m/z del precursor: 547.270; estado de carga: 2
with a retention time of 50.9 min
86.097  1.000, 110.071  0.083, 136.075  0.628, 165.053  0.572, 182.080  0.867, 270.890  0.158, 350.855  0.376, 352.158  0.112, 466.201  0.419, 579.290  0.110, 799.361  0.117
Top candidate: DVHNLYGLY [confident, 99%]
PTMs: none | Formula: C51H72N12O15 | Explained intensity: 75% | Cleavages seen: 5 of 8 | Observed mass: 1092.525 Da | Termini: one end was not made by the enzyme
Explained peaks: [(86.097, "immonium L/I"), (182.080, "y1"), (136.075, "immonium Y"), (466.201, "b4"), (799.361, "b7"), (352.158, "b3"), (579.290, "b5"), (110.071, "immonium H")]

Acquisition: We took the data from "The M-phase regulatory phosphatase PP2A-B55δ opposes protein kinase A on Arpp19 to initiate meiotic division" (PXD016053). Sample from Xenopus laevis. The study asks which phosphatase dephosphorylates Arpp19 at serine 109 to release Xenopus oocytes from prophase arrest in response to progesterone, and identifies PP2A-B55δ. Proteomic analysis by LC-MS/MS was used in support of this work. The protease here was trypsin. Mass spectrometer: Q Exactive Plus.